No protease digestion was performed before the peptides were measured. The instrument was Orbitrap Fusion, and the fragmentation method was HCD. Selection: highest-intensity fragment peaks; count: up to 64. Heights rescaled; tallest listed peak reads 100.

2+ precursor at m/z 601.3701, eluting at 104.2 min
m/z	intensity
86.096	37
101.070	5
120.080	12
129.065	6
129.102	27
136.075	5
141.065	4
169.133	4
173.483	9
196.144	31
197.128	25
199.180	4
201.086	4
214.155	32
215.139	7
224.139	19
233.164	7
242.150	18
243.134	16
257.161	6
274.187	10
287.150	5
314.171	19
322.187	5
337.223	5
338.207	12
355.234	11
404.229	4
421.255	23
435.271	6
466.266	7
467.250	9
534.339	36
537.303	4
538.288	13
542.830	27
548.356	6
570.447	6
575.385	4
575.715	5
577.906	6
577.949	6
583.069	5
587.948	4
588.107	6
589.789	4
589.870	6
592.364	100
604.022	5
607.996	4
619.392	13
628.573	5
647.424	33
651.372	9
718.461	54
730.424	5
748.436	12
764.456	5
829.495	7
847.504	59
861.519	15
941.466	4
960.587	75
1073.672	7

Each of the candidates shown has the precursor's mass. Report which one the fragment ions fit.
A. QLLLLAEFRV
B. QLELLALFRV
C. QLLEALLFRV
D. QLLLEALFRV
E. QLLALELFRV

C, QLLEALLFRV. Matched b and y ions per candidate: 8 for A, 8 for B, 11 for C, 9 for D and 9 for E.

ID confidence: 99%
Marked peaks:
274.187 → y2
421.255 → y3
534.339 → y4
647.424 → y5
718.461 → y6
847.504 → y7
960.587 → y8
1073.672 → y9
242.150 → b2
355.234 → b3
542.830 → b9++
257.161 → y2-NH3
404.229 → y3-NH3
829.495 → y7-H2O
224.139 → b2-H2O
337.223 → b3-H2O
338.207 → b3-NH3
466.266 → b4-H2O
467.250 → b4-NH3
537.303 → b5-H2O
538.288 → b5-NH3
651.372 → b6-NH3
764.456 → b7-NH3
101.070 → a1
214.155 → a2
592.364 → precursor-H2O++
201.086 → internal-EA
215.139 → internal-LE-CO
243.134 → internal-LE
314.171 → internal-LEA
86.096 → imm. L/I
120.080 → imm. F